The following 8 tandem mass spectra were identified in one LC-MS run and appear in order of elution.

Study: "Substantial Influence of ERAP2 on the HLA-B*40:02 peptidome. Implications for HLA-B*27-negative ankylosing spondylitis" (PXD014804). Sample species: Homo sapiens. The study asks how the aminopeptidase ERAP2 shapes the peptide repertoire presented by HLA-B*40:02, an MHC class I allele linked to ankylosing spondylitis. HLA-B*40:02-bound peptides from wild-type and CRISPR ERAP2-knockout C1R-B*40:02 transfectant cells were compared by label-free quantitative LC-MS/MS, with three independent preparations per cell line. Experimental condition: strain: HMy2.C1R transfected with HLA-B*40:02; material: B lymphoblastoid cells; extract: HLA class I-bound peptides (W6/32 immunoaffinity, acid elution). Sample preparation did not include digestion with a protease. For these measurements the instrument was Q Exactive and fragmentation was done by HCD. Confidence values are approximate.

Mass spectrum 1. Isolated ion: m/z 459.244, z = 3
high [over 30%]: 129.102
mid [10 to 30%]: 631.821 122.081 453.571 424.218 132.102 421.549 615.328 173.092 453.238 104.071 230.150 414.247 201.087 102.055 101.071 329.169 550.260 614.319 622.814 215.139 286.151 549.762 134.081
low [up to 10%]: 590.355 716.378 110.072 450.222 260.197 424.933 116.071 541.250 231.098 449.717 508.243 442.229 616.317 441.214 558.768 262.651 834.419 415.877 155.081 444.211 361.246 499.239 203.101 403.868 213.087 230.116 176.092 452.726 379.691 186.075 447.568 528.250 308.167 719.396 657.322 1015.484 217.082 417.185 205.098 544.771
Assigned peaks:
mz,ion
101.071,imm(Q)
102.055,imm(E)
132.102,y1
260.197,y2
262.651,b4-H2O^2
286.151,b2
329.169,b5^2
361.246,y3
414.247,b3
444.211,b7^2
453.238,precursor-H2O^3
453.571,precursor-NH3^3
499.239,b8-H2O^2
508.243,b8^2
549.762,b9-H2O^2
550.260,b9-NH3^2
558.768,b9^2
590.355,y5
622.814,b10^2
719.396,y6
834.419,y7
1015.484,b8
Peptide: REKQDETQTKI
Confidence: 0.99
Modifications: none; Matched intensity: 32%; Precursor neutral mass: 1374.710 Da

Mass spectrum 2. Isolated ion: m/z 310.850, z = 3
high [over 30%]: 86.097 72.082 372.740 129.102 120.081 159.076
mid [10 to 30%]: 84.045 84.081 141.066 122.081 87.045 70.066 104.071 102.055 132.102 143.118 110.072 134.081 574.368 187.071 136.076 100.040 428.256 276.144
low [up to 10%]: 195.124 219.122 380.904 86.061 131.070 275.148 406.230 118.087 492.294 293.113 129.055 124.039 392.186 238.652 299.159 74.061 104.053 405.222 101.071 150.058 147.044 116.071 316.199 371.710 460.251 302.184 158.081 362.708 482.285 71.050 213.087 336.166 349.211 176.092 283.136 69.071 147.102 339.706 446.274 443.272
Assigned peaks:
mz,ion
84.045,imm(E-H2O)
84.081,imm(K-NH3)
86.097,imm(L/I)
102.055,imm(E)
132.102,y1
159.076,a2
187.071,b2
372.740,y7^2
443.272,int. KRSA
446.274,y4
574.368,y5
Peptide: GEGLKRSAL
Confidence: 0.95
Modifications: none; Matched intensity: 36%; Precursor neutral mass: 929.528 Da

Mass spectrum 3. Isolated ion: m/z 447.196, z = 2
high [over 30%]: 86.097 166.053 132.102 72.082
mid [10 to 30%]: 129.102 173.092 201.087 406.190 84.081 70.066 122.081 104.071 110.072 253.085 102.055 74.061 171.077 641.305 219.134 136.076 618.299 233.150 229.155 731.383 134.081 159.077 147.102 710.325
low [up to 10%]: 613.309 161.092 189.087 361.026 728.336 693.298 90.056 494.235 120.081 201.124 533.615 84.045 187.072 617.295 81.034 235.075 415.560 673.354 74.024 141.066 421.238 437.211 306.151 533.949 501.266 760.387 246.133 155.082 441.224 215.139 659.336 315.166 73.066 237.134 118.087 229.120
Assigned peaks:
mz,ion
72.082,imm(V)
84.045,imm(E-H2O)
102.055,imm(E)
110.072,imm(H)
120.081,imm(F)
166.053,y1
173.092,a2
189.087,y2-CH4SO
201.087,b2
235.075,y2-H2O
253.085,y2
437.211,b4
441.224,int. VHGF
494.235,b5
613.309,a6
641.305,b6
693.298,y6
710.325,b7-H2O
728.336,b7
Peptide: AEVHGFSM(ox)
Confidence: 0.99
Modifications: oxidation on M8; Matched intensity: 33%; Precursor neutral mass: 892.377 Da

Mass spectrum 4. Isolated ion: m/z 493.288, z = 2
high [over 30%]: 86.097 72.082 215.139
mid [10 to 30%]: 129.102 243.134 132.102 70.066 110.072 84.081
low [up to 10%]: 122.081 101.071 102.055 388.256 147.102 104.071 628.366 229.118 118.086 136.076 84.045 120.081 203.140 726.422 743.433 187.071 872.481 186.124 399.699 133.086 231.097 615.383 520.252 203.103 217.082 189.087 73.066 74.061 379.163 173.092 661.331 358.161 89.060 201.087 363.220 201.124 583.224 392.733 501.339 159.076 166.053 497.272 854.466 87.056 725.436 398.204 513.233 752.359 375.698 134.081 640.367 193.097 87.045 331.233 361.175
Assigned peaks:
mz,ion
84.045,imm(E-H2O)
84.081,imm(K-NH3)
86.097,imm(L/I)
87.056,imm(N)
101.071,imm(Q)
102.055,imm(E)
132.102,y1
186.124,int. GK
203.140,y2
215.139,a2
243.134,b2
331.233,y3
388.256,y4
501.339,y5
615.383,y6
726.422,y7-NH3
743.433,y7
854.466,b8
872.481,y8
Peptide: IEQNLGKAL
Confidence: 0.99
Modifications: none; Matched intensity: 49%; Precursor neutral mass: 984.561 Da

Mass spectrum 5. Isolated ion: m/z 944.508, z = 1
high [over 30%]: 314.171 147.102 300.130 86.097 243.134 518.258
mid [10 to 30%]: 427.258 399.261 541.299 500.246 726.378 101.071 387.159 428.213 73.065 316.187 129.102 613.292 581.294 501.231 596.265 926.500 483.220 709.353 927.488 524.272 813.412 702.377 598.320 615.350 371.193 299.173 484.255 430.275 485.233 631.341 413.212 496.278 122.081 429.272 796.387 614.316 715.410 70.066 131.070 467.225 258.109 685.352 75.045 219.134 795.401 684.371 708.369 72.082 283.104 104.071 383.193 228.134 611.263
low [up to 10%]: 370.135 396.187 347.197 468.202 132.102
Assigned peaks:
mz,ion
86.097,imm(L/I)
101.071,imm(Q)
132.102,y1
219.134,y2
228.134,int. IN
243.134,b2
299.173,int. AIN
300.130,int. NGQ
314.171,b3
347.197,y3
399.261,a4
413.212,int. INGQ
427.258,b4
428.213,int. EAIN
500.246,y5-H2O
501.231,y5-NH3
518.258,y5
524.272,b5-NH3
541.299,b5
581.294,b6-NH3
598.320,b6
614.316,y6-NH3
631.341,y6
684.371,y7-H2O
685.352,y7-NH3
702.377,y7
708.369,b7-H2O
709.353,b7-NH3
726.378,b7
795.401,b8-H2O
796.387,b8-NH3
813.412,b8
926.500,precursor-H2O
Peptide: IEAINGQSL
Confidence: 0.99
Modifications: none; Matched intensity: 60%; Precursor neutral mass: 943.501 Da

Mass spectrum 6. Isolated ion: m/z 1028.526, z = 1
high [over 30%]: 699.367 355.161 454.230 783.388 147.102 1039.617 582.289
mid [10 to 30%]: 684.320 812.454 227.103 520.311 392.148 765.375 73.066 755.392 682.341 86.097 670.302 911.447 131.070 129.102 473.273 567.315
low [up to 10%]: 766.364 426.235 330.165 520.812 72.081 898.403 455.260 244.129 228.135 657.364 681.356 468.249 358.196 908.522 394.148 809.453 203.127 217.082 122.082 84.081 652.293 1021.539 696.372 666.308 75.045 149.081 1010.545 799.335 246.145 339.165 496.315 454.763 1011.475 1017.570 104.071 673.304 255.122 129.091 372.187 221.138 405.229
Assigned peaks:
mz,ion
72.081,imm(V)
86.097,imm(L/I)
217.082,b2
228.135,y2-H2O
246.145,y2
330.165,b3
355.161,int. PEQ
454.230,int. PEQV
455.260,y4-H2O
468.249,int. LPEQ
473.273,y4
582.289,int. PEQVQ
666.308,b6-H2O
681.356,y6-H2O
682.341,y6-NH3
684.320,b6
699.367,y6
755.392,a7
765.375,b7-H2O
766.364,b7-NH3
783.388,b7
812.454,y7
911.447,b8
Peptide: SELPEQVQV
Confidence: 0.85
Runners-up: SELPENLQV 0.10
Another sequence also explains some of the peaks.
Modifications: none; Matched intensity: 57%; Precursor neutral mass: 1027.519 Da

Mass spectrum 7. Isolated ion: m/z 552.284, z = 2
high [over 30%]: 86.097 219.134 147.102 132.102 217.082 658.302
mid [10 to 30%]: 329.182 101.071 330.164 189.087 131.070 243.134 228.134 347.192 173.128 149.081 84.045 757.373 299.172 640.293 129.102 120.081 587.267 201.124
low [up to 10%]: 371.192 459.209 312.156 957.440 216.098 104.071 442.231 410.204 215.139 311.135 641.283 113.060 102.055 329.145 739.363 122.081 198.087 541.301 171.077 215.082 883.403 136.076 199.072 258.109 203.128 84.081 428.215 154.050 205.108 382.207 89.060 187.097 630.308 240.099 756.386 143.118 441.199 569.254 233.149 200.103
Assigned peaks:
mz,ion
84.045,imm(E-H2O)
86.097,imm(L/I)
101.071,imm(Q)
102.055,imm(E)
132.102,y1
189.087,a2
198.087,int. QS-H2O
199.072,b2-H2O
200.103,int. QA
201.124,y2-H2O
215.139,int. EI-CO
216.098,int. QS
217.082,b2
219.134,y2
228.134,int. VQ
240.099,int. EQ-H2O
243.134,int. EI
258.109,int. EQ
299.172,int. QAV
311.135,int. EQA-H2O
312.156,b3-H2O
329.145,int. EQA
329.182,y3-H2O
330.164,b3
347.192,y3
371.192,int. IEQ
428.215,int. EQAV
441.199,b4-H2O
442.231,int. IEQA
459.209,b4
569.254,b5-H2O
587.267,b5
630.308,a6
640.293,b6-H2O
641.283,b6-NH3
658.302,b6
739.363,b7-H2O
756.386,y7-H2O
757.373,b7
Peptide: SEIEQAVQSL
Confidence: 0.99
Modifications: none; Matched intensity: 74%; Precursor neutral mass: 1102.553 Da

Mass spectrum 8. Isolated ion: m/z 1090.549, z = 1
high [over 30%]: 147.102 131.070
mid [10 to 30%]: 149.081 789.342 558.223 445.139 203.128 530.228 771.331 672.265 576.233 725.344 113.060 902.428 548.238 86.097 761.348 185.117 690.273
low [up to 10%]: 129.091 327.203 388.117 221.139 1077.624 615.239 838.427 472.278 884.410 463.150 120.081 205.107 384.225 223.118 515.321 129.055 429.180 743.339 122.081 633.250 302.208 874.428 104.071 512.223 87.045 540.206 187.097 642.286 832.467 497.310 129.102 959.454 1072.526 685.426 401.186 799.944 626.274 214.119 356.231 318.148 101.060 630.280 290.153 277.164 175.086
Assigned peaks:
mz,ion
86.097,imm(L/I)
214.119,int. GGV
302.208,y3
318.148,int. M(ox)GI
327.203,int. IGGV
463.150,b4
515.321,y6
548.238,a5
558.223,b5-H2O
576.233,b5
615.239,b6-H2O
626.274,b7-CH4SO
633.250,b6
672.265,b7-H2O
685.426,y8
690.273,b7
725.344,b8-CH4SO
761.348,a8
771.331,b8-H2O
789.342,b8
832.467,y9
838.427,b9-CH4SO
884.410,b9-H2O
902.428,b9
959.454,b10
1072.526,precursor-H2O
Peptide: EEM(ox)GIGGVLGL
Confidence: 0.99
Modifications: oxidation on M3; Matched intensity: 38%; Precursor neutral mass: 1089.542 Da